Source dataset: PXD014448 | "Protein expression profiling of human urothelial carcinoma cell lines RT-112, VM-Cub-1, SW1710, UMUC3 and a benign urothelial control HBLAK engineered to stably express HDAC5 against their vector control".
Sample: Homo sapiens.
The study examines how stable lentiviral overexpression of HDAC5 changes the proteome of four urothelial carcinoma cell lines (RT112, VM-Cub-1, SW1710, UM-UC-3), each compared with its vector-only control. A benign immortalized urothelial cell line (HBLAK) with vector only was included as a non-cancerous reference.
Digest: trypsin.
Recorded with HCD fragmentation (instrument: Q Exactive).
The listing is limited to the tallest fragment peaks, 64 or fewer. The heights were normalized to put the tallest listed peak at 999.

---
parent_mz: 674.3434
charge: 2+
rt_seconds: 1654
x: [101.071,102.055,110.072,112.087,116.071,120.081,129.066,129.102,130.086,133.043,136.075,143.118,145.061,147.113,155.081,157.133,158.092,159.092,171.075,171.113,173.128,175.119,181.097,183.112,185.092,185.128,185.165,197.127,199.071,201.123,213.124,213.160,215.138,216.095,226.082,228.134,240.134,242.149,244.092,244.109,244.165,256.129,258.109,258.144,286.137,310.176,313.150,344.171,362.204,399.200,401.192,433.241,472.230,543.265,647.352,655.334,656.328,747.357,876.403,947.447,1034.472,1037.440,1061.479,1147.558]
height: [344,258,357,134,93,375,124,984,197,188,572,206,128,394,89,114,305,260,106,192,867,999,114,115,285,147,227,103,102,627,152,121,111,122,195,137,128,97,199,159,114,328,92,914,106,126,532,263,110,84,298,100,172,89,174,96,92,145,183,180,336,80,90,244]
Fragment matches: y1 at 175.12 | y6 at 747.36 | y7 at 876.40 | y8 at 947.45 | y9 at 1034.47 | y10 at 1147.56 | b2 at 201.12 | y1-NH3 at 158.09 | b2-H2O at 183.11 | a2 at 173.13 | E immonium at 102.06 | R-NH3 immonium at 112.09
Sequences that fit:
* TVLSAESEELNR - 99%
Modifications: none
Calculated monoisotopic mass: 1346.6678 Da
Cleavages seen: 6 of 11
Organism: Homo sapiens
Residues whose order the peaks leave open: T1-V2, S7-N11